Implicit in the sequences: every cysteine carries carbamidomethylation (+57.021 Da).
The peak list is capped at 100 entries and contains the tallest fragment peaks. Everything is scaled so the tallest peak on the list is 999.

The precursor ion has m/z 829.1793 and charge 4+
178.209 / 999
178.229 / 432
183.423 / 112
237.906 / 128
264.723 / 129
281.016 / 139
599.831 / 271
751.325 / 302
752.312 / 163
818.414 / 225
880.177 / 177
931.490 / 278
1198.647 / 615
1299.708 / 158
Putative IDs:
1) FMCAQLPNPVLDSISIIDTPGILSGEK(+114.04)QR - 0.60
2) something unlisted - 0.40
Observed mass: 3312.688 Da
Matched peaks: 599.831 is y10^2+; 751.325 is b6; 818.414 is y6; 931.490 is y7; 1198.647 is y10; 1299.708 is y11

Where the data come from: Source species: Homo sapiens. Conditions of this sample: strain: HEK293T; material: cells; genotype: mysterin RING finger mutant (H4014N) overexpression; extract: K-ε-GG ubiquitin remnant peptide enrichment. The digest was prepared with trypsin. Recorded with HCD fragmentation (instrument: Orbitrap Fusion Lumos).